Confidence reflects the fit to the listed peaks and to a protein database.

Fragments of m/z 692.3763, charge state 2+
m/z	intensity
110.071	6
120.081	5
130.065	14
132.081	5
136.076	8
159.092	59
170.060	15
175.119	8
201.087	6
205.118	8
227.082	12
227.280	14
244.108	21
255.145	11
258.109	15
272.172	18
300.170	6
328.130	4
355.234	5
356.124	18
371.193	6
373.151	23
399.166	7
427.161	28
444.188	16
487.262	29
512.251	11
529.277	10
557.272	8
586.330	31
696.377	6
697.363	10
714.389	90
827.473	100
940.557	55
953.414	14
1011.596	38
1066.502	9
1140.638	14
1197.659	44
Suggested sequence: WGEALIQVSQPR
Chance of being right: 99%
Modified residues: none
Theoretical neutral mass: 1382.7306 Da
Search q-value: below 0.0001
Precursor neutral mass: 1382.738 Da
Order not shown by the fragments: S9-Q10
Peak assignments:
ion	m/z
y1	175.119
y2	272.172
y4	487.262
y5	586.330
y6	714.389
y7	827.473
y8	940.557
y9	1011.596
y10	1140.638
y11	1197.659
b2	244.108
b3	373.151
b4	444.188
b5	557.272
y2-17	255.145
y6-18	696.377
y6-17	697.363
a5	529.277
EA internal	201.087
GEA internal	258.109
LIQ internal	355.234
GEAL internal	371.193
immonium W	159.092

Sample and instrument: Cleavage enzyme: trypsin. The fragmentation method was HCD.